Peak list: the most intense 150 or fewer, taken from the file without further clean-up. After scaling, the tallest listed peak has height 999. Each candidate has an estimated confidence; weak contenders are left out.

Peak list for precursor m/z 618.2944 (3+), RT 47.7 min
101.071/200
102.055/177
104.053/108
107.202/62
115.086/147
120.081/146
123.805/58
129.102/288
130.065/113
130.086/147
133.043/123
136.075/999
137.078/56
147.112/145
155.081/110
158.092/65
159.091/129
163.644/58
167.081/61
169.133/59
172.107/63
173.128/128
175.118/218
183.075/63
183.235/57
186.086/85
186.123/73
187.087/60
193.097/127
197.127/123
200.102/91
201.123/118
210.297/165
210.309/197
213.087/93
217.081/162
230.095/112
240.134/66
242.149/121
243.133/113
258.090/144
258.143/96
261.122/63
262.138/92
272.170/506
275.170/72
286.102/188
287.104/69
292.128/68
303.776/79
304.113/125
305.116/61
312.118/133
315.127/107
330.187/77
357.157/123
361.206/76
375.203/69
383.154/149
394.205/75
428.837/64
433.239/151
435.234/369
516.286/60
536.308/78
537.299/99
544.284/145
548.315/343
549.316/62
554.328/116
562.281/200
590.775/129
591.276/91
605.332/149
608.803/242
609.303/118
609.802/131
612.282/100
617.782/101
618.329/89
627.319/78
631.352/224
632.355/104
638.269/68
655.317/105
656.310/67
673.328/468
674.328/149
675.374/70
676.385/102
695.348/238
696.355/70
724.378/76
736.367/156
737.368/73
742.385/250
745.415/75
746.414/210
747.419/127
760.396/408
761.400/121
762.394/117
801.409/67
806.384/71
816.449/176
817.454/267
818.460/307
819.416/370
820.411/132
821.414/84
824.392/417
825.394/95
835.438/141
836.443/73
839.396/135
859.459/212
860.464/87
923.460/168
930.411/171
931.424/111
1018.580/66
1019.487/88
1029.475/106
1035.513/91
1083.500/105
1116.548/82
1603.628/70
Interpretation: KTAGWEPC[Carbamidomethyl]VEM[Oxidation]LYPR [very high]
Mods: carbamidomethylation on C8 and oxidation on M11; Monoisotopic mass: 1851.8648 Da; Explained intensity: 40%; Backbone bonds with an ion: 9 of 14; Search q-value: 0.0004; Order not fixed by the main ion series: K1-W5, P7-C8
Peak assignments: 175.118 = y1 | 272.170 = y2 | 435.234 = y3 | 548.315 = y4 | 695.348 = y5 | 824.392 = y6 | 923.460 = y7 | 590.775 = y9^2 | 544.284 = b5 | 673.328 = b6 | 930.411 = b8 | 1029.475 = b9 | 158.092 = y1-NH3 | 631.352 = y5-CH4SO | 760.396 = y6-CH4SO | 806.384 = y6-H2O | 859.459 = y7-CH4SO | 1019.487 = y8-CH4SO | 1116.548 = y9-CH4SO | 655.317 = b6-H2O | 612.282 = parent-H2O^3 | 357.157 = int(PC[Carbamidomethyl]V) | 102.055 = immonium E | 104.053 = immonium M | 133.043 = immonium C(cam) | 136.075 = immonium Y | 159.091 = immonium W | 137.078 = immonium Y iso1 | 549.316 = y4 iso1 | 591.276 = y9^2 iso1 | 632.355 = y5-CH4SO iso1 | 674.328 = b6 iso1 | 696.355 = y5 iso1 | 761.400 = y6-CH4SO iso1 | 825.394 = y6 iso1 | 860.464 = y7-CH4SO iso1

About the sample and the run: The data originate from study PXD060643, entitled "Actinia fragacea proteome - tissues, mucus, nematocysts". The sample was prepared from Actinia fragacea. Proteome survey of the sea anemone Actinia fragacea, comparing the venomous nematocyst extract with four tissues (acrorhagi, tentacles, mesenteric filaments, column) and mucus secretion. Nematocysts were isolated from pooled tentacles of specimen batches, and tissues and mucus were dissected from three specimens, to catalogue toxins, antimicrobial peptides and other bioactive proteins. Sample conditions: extract: SDT buffer protein extract, trypsin digest. Peptides were generated by digestion with trypsin. Data were collected with HCD fragmentation on Q Exactive HF.